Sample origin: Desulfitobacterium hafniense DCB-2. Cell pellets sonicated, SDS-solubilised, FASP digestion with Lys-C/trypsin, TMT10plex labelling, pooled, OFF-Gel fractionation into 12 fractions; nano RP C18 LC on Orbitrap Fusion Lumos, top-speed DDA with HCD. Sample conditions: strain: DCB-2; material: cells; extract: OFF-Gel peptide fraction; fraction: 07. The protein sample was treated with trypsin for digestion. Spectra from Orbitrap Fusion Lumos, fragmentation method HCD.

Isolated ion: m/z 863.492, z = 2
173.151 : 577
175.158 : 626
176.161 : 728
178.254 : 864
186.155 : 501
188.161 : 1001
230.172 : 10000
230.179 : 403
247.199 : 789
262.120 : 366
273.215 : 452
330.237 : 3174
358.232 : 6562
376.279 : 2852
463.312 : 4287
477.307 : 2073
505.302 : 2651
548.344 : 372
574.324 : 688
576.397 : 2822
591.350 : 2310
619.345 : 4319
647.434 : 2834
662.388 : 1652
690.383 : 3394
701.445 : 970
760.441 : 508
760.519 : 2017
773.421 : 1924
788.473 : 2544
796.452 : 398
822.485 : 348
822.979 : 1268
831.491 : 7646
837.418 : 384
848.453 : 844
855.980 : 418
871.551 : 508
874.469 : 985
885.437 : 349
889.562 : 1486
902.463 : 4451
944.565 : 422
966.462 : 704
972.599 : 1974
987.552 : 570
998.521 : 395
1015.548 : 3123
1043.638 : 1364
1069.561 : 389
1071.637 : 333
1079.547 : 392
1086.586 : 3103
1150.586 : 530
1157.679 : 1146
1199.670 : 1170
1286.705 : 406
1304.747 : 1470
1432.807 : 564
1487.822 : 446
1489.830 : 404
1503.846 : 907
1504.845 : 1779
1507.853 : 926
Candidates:
* [+229.1629]-QFNAM[+15.9949]ELALSK[+229.1629], probability 0.99
Chemical formula: C71[13C]8H130N16[15N]2O22S
Explained intensity: 78%
Bonds covered: 10 of 10
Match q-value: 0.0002
Protein match: Flagellar hook-associated protein 2 (Dhaf_4166, B8FTT2)
Location: 484-494
Protein's organism: Desulfitobacterium hafniense
Order not shown by the fragments: none
Fragment assignments: y(1) +K[+229.1629] 376.279; y(2) +S 463.312; y(3) +L 576.397; y(4) +A 647.434; y(5) +L 760.519; y(6) +E 889.562; b(1) +[+229.1629]-Q 358.232; b(2) +F 505.302; b(3) +N 619.345; b(4) +A 690.383; b(5) +M[+15.9949] 837.418; b(6) +E 966.462; b(7) +L 1079.547; b(8) +A 1150.586; y(6)-H2O 871.551; y(7)-CH4SO 972.599; y(8)-CH4SO 1043.638; y(9)-CH4SO 1157.679; y(10)-CH4SO 1304.747; b(5)-CH4SO 773.421; b(6)-CH4SO 902.463; b(7)-CH4SO 1015.548; b(8)-CH4SO 1086.586; b(9)-CH4SO 1199.670; b(10)-CH4SO 1286.705; a(1) 330.237; a(2) 477.307; a(3) 591.350; a(4) 662.388; p-CH4SO++ 831.491; int. FN 262.120; cleaved tag 230.172